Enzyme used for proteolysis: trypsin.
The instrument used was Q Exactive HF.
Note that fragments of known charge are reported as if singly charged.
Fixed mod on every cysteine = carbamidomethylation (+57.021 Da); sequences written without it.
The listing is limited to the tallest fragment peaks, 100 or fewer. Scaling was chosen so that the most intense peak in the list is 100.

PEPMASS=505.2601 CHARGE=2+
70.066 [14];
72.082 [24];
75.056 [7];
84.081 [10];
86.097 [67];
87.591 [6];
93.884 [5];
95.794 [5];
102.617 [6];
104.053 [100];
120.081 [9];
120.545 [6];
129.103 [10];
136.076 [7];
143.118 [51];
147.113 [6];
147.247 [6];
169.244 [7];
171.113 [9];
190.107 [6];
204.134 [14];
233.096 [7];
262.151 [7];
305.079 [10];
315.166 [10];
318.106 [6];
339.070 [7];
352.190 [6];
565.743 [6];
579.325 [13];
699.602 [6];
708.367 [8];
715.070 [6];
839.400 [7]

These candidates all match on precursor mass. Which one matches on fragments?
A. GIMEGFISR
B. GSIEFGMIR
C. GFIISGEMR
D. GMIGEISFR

GIMEGFISR, option A. Matches (b and y ions) = 5 for A, 0 for B, 0 for C and 1 for D.

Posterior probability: 0.98
Annotated peaks: 86.097 Imm-L/I, 104.053 Imm-M, 120.081 Imm-F, 143.118 a2, 171.113 b2, 262.151 y2, 579.325 y5, 708.367 y6, 839.400 y7